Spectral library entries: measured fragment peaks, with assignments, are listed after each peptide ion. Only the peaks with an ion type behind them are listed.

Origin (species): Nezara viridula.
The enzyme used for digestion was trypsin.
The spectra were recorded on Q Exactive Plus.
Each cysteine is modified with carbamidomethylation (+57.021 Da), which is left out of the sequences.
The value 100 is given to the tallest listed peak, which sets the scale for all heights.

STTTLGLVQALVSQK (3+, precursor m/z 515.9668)
129.102 40 y1-18
130.086 7 y1-17
147.112 21 y1
161.091 35 a2
171.076 8 b2-18
189.087 36 b2
213.159 7 internal LV
216.098 9 internal SQ
228.134 13 internal VQ
258.145 11 y2-17
272.125 11 b3-18
284.196 11 internal LGL
362.203 96 y3
378.223 40 y7-18^2+
461.273 78 y4
543.277 12 b6-18
561.286 13 b6
574.357 47 y5
645.392 100 y6
656.360 12 b7-18
674.370 10 b7
756.426 60 y7-17
773.448 79 precursor^2+
872.515 9 y8
1042.619 10 y10
Probability correct: 0.99

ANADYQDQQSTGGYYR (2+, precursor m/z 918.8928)
136.076 27 imm(Y)
158.093 6 a2
169.061 15 b2-17
175.119 23 y1
186.087 62 b2
240.097 8 b3-17
244.092 7 internal QD
251.103 5 internal DY-28
257.124 25 b3
279.097 4 internal DY
292.128 14 internal YQ
301.114 10 internal NAD
321.155 2 y2-17
338.182 30 y2
350.135 5 internal ADY
354.140 6 b4-18
355.124 20 b4-17
372.151 42 b4
407.157 8 internal DYQ
464.177 7 internal NADY
478.194 2 internal ADYQ
501.247 11 y3
507.221 12 a5
517.202 2 b5-18
518.189 12 b5-17
522.184 2 internal DYQD
535.215 23 b5
558.267 20 y4
615.289 54 y5
642.784 2 y11-18^2+
643.279 2 y11-17^2+
646.244 9 b6-17
651.790 2 y11^2+
663.277 12 b6
716.336 39 y6
733.321 4 y12^2+
760.292 4 b7-18
761.277 2 b7-17
778.301 7 b7
803.368 87 y7
888.350 2 b8-18
906.359 6 b8
910.378 2 precursor-17^2+
913.424 3 y8-18
914.397 10 y8-17
931.427 53 y8
1017.398 2 b9-17
1034.421 5 b9
1041.479 2 y9-18
1042.456 17 y9-17
1059.485 53 y9
1121.458 2 b10
1156.493 4 y10-18
1157.485 14 y10-17
1174.514 100 y10
1284.552 8 y11-18
1285.552 23 y11-17
1302.573 71 y11
1447.636 2 y12-18
1448.619 6 y12-17
1465.637 37 y12
1563.642 5 y13-17
1580.660 26 y13
1651.702 10 y14
Probability correct: 0.99

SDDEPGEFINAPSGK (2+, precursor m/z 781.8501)
129.102 13 y1-18
203.066 26 b2
245.076 31 internal DE
284.123 12 internal EPG
318.092 68 b3
388.217 49 y4
447.136 15 b4
459.258 7 y5
558.787 65 y11^2+
573.299 34 y6
686.378 24 y7
833.455 14 y8
1019.505 12 y10
1116.572 100 y11
Probability correct: 0.99

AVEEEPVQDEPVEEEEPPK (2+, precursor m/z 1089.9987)
169.133 12 internal PV-28
171.112 27 b2
197.128 5 internal PV
229.118 3 internal VE
241.081 21 internal EE-18
244.165 16 y2
259.092 23 internal EE
300.156 14 b3
323.207 4 y3-18
325.186 17 internal PVQ
341.218 84 y3
356.145 3 internal EEP
358.163 3 internal VEE
370.122 16 internal EEE-18
388.134 28 internal EEE
401.202 3 a4
411.187 4 b4-18
429.196 27 b4
440.213 14 internal PVQD
452.251 5 y4-18
470.260 9 y4
530.247 5 a5
540.229 3 b5-18
558.237 22 b5
569.256 18 internal PVQDE
584.255 5 internal PVEEE
599.301 3 y5
728.348 11 y6
754.365 6 b7
802.377 3 y14-18^2+
811.383 43 y14^2+
857.391 11 y7
997.441 5 b9
1053.506 58 y9
1126.488 5 b10
1165.528 4 y10-17
1182.557 25 y10
1297.580 41 y11
1408.596 17 y12-17
1425.648 21 y12
1524.712 4 y13
1525.717 5 y13 isotope
1621.757 100 y14
1750.772 9 y15
Probability correct: 0.99

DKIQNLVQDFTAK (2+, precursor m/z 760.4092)
120.081 13 imm(F)
129.102 80 y1-18
130.086 14 y1-17
147.112 32 y1
200.139 8 y2-18
218.149 39 y2
226.118 80 b2-18
227.103 5 b2-17
228.134 3 internal NL
242.149 13 internal IQ
243.108 3 internal QN
244.092 3 internal QD
244.129 93 b2
319.196 36 y3
329.217 11 a3
339.202 40 b3-18
340.183 11 b3-17
346.141 3 internal DFT-18
356.193 12 internal IQN
357.212 79 b3
364.152 3 internal DFT
448.258 3 y4-18
455.260 3 internal QNLV
466.265 48 y4
468.243 13 b4-17
469.275 6 internal IQNL
485.271 21 b4
573.298 3 y10-18^2+
573.803 3 y10-18^2+ isotope
581.292 32 y5
599.317 10 b5
638.849 6 y11^2+
651.833 3 b11^2+
678.351 3 b12-18^2+
684.403 6 a6
691.339 6 y6-18
692.325 11 y6-17
694.385 7 b6-18
695.371 18 b6-17
702.895 22 y12^2+
709.349 58 y6
712.399 18 b6
751.405 25 precursor-18^2+
751.898 51 precursor-17^2+
794.438 11 b7-17
808.418 90 y7
811.461 19 b7
921.504 43 y8
939.515 11 b8
1035.544 91 y9
1054.553 24 b9
1145.587 13 y10-18
1146.581 48 y10-17
1163.602 100 y10
1201.612 7 b10
1276.686 71 y11
1285.639 2 b11-17
1302.665 5 b11
Probability correct: 0.99